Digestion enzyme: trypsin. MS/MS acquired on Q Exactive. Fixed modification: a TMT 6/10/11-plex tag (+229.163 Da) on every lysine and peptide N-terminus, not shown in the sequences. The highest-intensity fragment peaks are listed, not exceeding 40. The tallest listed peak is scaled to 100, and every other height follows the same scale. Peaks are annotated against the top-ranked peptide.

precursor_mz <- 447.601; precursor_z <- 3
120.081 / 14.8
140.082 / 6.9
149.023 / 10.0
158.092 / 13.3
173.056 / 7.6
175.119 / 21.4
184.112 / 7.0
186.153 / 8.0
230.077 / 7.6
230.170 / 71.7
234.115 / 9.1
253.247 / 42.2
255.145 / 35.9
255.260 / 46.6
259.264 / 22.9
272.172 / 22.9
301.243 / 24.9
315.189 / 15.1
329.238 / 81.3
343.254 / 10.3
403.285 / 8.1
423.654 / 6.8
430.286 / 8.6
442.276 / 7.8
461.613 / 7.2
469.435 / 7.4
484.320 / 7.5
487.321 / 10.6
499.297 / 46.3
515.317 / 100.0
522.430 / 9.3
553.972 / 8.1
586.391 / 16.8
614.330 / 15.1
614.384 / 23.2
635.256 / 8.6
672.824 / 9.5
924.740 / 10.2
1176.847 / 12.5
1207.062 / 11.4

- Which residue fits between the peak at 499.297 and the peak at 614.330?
  The two peaks differ by 115.033; this matches aspartate (D), residue mass 115.027.

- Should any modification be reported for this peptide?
  None.

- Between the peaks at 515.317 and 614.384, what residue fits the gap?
  That is a gap of 99.067, so it matches valine (V) (residue mass 99.068).

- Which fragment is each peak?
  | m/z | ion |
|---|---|
| 175.119 | y1 |
| 272.172 | y2 |
| 442.276 | y4 |
| 499.297 | y5 |
| 614.330 | y6 |
| 329.238 | b1 |
| 515.317 | b2 |
| 614.384 | b3 |
| 158.092 | y1-NH3 |
| 255.145 | y2-NH3 |
| 301.243 | a1 |
| 487.321 | a2 |
| 586.391 | a3 |
| 173.056 | int. DG |
| 230.077 | int. DGG |
| 230.170 | tag ion |

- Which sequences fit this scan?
  VWVLDGGLPR (confident)